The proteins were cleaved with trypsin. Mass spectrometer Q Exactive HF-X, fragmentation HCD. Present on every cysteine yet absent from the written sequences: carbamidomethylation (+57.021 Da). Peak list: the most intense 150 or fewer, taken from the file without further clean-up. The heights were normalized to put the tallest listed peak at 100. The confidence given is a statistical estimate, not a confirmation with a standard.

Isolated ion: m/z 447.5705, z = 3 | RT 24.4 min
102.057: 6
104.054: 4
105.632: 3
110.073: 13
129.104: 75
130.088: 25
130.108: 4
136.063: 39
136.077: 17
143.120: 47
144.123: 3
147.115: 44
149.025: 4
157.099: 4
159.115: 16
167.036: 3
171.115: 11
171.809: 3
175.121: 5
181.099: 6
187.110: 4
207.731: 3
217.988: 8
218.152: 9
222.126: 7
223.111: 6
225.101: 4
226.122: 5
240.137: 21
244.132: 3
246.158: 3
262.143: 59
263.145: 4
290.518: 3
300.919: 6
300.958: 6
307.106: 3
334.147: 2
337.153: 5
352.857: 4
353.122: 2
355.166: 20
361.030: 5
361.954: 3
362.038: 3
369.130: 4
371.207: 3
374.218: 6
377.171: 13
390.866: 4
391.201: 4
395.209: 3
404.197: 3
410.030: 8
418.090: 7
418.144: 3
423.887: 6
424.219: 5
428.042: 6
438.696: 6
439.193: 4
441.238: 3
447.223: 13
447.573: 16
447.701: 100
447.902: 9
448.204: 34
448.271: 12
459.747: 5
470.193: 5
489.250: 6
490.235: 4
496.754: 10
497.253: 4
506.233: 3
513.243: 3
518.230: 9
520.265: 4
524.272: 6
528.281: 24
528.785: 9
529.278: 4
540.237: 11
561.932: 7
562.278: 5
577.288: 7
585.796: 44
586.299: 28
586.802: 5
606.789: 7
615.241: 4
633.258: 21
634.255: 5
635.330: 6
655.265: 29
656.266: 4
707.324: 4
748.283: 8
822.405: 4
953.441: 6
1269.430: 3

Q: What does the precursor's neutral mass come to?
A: Applying (m/z − 1.00728) × 3 yields 1339.690 Da.

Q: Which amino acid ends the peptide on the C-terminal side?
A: Residue: lysine (K).

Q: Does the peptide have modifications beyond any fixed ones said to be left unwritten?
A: No modifications to list.

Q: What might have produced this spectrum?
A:
* AVDHLRENGMAK, probability 99%

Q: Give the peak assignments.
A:
- y1, 147.115
- y2, 218.152
- y5, 520.265
- y8++, 459.747
- y9++, 528.281
- y10++, 585.796
- y10+++, 390.866
- y11++, 635.330
- y11+++, 423.887
- b2, 171.115
- b9++, 496.754
- b10++, 562.278
- y1-H2O, 129.104
- y1-NH3, 130.088
- a2, 143.120
- Imm-E, 102.057
- Imm-M, 104.054
- Imm-H, 110.073
- y1-H2O M+1, 130.108
- a2 M+1, 144.123
- y10+++ M+1, 391.201
- y11+++ M+1, 424.219
- b9++ M+1, 497.253
- y9++ M+1, 528.785
- y10++ M+1, 586.299
- y10++ M+2, 586.802